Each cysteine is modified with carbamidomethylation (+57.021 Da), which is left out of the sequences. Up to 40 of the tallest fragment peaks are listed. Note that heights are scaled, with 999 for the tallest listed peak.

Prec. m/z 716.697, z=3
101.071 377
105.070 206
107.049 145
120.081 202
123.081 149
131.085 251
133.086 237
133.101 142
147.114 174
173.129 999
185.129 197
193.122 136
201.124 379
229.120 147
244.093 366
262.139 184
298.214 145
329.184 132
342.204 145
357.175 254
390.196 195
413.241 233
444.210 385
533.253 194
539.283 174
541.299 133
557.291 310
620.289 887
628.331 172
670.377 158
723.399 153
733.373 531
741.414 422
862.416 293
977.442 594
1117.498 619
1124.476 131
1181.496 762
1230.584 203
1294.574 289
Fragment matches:
mz,ion
147.114,y1 +K
262.139,y2 +D
390.196,y3 +Q
533.253,y4 +E(me)
620.289,y5 +S
733.373,y6 +L
862.416,y7 +E
977.442,y8 +D
1124.476,y9 +M(ox)
1181.496,y10 +G
1294.574,y11 +L
201.124,b2 +SL
329.184,b3 +Q
444.210,b4 +D
557.291,b5 +I
670.377,b6 +I
741.414,b7 +A
1117.498,y10-CH4SO
1230.584,y11-CH4SO
539.283,b5-H2O
723.399,b7-H2O
173.129,a2
185.129,internal IA
229.120,internal DI
244.093,internal QD
298.214,internal IIA
342.204,internal DII
357.175,internal LQD
413.241,internal DIIA
101.071,imm(Q)
Hits: {"SLQDIIAILGM(ox)DELSE(me)QDK": "90%"}
Modifications: oxidation on M11 and methylation on E16
Formula: C91H154N22O35S
Bond coverage: 17 of 18
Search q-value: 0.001
Source protein: ATP synthase subunit beta, mitochondrial (ATP2, P00830)
Position in protein: 416-434

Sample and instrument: The sample was obtained from Saccharomyces cerevisiae. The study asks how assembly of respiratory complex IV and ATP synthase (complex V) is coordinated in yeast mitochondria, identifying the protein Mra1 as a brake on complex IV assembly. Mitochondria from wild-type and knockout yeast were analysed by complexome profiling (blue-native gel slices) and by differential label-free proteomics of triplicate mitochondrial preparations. Sample conditions: material: mitochondria. Proteins were digested with trypsin. Instrument = Orbitrap Exploris 480.